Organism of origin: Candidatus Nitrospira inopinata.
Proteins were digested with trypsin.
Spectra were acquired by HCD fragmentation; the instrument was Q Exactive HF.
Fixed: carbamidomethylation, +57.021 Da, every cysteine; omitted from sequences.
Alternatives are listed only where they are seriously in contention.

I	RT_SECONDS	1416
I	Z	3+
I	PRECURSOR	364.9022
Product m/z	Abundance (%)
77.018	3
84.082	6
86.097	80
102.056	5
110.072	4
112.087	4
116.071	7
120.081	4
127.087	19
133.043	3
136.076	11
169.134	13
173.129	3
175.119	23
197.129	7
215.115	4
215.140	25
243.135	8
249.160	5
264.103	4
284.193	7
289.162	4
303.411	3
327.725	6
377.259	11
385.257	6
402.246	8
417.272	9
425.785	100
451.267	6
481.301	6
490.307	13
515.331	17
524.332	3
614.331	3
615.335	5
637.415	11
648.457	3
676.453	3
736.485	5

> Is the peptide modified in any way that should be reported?
No, nothing to report.

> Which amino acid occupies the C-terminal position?
Arginine (R).

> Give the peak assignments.
y1 +R = 175.119 | y3 +PL = 385.257 | y5^2 +LR = 327.725 | y6^2 +V = 377.259 | y7^2 +P = 425.785 | y7^3 = 284.193 | y8^2 +E = 490.307 | b2 +IE = 243.135 | y4-NH3 = 524.332 | y5-NH3 = 637.415 | y6-NH3 = 736.485 | y7-NH3^2 = 417.272 | y8-H2O^2 = 481.301 | a2 = 215.140 | PV-CO internal = 169.134 | PV internal = 197.129 | PVLRPL internal = 676.453 | immonium L/I = 86.097 | immonium E = 102.056 | immonium R-NH3 = 112.087

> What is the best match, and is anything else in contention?
  IEPVLRPLR | 99%